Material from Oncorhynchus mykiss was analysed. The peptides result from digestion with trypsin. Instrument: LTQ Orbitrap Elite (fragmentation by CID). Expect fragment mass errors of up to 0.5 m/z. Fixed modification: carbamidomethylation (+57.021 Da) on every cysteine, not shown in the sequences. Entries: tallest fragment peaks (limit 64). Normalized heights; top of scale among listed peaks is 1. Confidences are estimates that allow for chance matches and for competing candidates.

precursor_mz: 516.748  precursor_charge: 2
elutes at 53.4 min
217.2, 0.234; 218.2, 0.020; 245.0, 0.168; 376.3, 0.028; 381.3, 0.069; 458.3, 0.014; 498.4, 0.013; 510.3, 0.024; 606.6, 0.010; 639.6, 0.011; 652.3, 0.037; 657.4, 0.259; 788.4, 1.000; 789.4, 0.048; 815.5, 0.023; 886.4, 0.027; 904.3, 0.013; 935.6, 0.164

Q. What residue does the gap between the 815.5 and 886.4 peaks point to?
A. Delta = 70.9; match: alanine (A) (residue mass 71.0).

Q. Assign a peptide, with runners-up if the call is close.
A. PFMFEYAK
ID confidence: 0.99

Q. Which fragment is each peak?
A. a2 217.2; y2 218.2; b2 245.0; b3 376.3; y3 381.3; y4 510.3; b5 652.3; y5 657.4; y6 788.4; y6 13C 789.4; b6 815.5; b7 886.4; y7 935.6

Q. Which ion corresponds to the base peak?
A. m/z: 788.4 | Ion: y6 | Description: the last 6 residues (MFEYAK), charge 1+

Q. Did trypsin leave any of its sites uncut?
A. Count: 0.